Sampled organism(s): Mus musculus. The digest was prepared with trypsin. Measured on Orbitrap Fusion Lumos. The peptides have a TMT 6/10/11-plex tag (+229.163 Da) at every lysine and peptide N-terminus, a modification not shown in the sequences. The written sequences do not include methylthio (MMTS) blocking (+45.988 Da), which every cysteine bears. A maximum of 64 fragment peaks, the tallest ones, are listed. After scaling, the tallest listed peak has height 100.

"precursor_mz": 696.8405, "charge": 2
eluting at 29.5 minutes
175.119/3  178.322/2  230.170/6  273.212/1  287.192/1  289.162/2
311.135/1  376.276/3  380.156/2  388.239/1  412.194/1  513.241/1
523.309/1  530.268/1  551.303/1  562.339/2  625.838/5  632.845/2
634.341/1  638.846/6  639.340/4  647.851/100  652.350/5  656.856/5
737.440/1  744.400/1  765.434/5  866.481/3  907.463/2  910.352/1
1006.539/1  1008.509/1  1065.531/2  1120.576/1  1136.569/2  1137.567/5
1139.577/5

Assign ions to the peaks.
y1 (175.119); cleaved tag (230.170); b1 (287.192); y2 (289.162); b2 (388.239); a3 (523.309); y5-H3PO4 (530.268); b3 (551.303); b4-H2O (634.341); p-H3PO4^2 (647.851); b4 (652.350); a5 (737.440); y7-H3PO4 (744.400); b5 (765.434); b6 (866.481); y8-H3PO4 (907.463); b8-H3PO4 (1006.539); y9-H3PO4 (1008.509); b9-H3PO4 (1120.576)

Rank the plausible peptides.
* GTYTITAS(ph)NR [very high, 98%]

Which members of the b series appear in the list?
b1, b2, b3, b4, b5 and b6.